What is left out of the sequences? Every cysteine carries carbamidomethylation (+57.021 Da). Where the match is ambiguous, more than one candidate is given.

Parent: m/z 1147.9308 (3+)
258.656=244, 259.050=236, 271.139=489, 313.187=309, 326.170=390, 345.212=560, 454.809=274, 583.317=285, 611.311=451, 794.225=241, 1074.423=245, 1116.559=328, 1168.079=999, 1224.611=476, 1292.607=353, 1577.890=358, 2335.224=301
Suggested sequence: AGAIAPLDVWIPAGNTGMEPGKTSFFQALGVPTK (confidence 60%)
Explained peaks:
b4	313.187
int PLD	326.170
y3	345.212
b24(2+)	1168.079
y24(2+)	1224.611
y15	1577.890

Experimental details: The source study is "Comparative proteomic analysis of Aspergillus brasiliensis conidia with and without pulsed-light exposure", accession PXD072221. The biological source of the sample is Aspergillus brasiliensis CBS 101740. Shotgun proteomics compared Aspergillus brasiliensis conidia exposed to a high-fluence pulsed-light treatment (xenon lamp) with untreated conidia, to assess molecular alterations such as oxidative damage. Four biological replicates per condition, label-free. Sample conditions: strain: CBS 101740; material: conidia; treatment: untreated control; dose: 0 J/cm2. The proteins had been digested by trypsin. Instrument | Q Exactive HF.